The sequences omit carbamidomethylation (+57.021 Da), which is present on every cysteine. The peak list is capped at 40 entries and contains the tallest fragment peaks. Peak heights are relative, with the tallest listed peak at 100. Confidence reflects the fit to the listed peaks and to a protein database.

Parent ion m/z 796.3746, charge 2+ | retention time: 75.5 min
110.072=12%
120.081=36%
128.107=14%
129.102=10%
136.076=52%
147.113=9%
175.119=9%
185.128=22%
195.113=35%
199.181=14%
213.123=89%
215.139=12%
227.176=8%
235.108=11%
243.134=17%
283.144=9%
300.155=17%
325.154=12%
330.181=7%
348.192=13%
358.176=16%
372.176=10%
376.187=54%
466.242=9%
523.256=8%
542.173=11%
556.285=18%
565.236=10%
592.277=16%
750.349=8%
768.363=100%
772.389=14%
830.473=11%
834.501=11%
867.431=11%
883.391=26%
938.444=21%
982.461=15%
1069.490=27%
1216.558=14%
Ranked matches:
  (+42.01)-LGYFSVDPDSHQGK (0.99)
Modifications: acetylation on the N-terminus; Monoisotopic mass: 1590.7314 Da; Precursor mass error: +2.0 ppm; Intensity explained: 75%; Organism: Homo sapiens
Identified fragments: 110.072 = immonium H; 120.081 = immonium F; 128.107 = a1; 129.102 = y1-H2O; 136.076 = immonium Y; 147.113 = y1; 185.128 = a2; 195.113 = b2-H2O; 213.123 = b2; 235.108 = internal FS; 348.192 = a3; 358.176 = b3-H2O; 376.187 = b3; 523.256 = b4; 556.285 = y5; 565.236 = internal PDSHQ; 592.277 = b5-H2O; 750.349 = y7-H2O; 768.363 = y7; 883.391 = y8; 982.461 = y9; 1069.490 = y10; 1216.558 = y11

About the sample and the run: Material from Homo sapiens was analysed. Sample conditions: strain: SH-SY5Y; material: cells; genotype: tetracycline-inducible TrkA expression, induced; treatment: NGF, unstimulated control (SILAC mix); method: Q Exactive, triple SILAC labelling; extract: whole proteome, fractionated; silac time points: 0, 24, 48 h; fraction: F4. The protease used was trypsin. The peptide ions were fragmented by HCD.